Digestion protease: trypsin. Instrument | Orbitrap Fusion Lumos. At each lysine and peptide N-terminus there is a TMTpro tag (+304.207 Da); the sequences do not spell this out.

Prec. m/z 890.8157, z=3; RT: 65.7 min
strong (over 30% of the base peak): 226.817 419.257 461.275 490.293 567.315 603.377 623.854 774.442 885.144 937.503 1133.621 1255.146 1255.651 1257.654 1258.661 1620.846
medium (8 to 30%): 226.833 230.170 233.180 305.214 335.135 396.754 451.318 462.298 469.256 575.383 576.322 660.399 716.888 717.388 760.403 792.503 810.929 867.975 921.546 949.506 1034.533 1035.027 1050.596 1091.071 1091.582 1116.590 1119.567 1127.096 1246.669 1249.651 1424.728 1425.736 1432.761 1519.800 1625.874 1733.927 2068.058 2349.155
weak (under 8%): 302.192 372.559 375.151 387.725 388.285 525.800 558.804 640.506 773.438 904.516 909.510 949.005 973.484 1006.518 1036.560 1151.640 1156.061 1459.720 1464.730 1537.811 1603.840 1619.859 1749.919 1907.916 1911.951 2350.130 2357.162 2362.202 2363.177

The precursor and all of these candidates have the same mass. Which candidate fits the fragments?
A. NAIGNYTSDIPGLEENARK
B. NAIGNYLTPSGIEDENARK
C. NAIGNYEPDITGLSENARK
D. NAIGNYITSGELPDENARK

Answer: D
How many b and y ions does each candidate match? 21 for A, 24 for B, 17 for C and 30 for D.

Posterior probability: 99%
Labelled peaks:
305.214: whole tag
335.135: GNY internal
375.151: TSGE internal
396.754: y4++
419.257: b1+
451.318: y1+
461.275: y5++
462.298: a2+
490.293: b2+
558.804: y7-NH3++
567.315: y7++
575.383: a3+
603.377: b3+
623.854: y8++
660.399: b4+
716.888: y10++
717.388: y10++ iso1
760.403: y11++
774.442: b5+
792.503: y4+
810.929: y12++
885.144: precursor-NH3+++
904.516: y5-NH3+
909.510: a6+
921.546: y5+
937.503: b6+
949.005: y14++
949.506: y14++ iso1
1034.533: y16++
1035.027: y16++ iso1
1036.560: y6+
1050.596: b7+
1091.071: y17++
1091.582: y17++ iso1
1116.590: y7-NH3+
1133.621: y7+
1151.640: b8+
1424.728: b11+
1432.761: y10+
1519.800: y11+
1537.811: b12+
1603.840: y12-NH3+
1620.846: y12+
1733.927: y13+
2068.058: y16+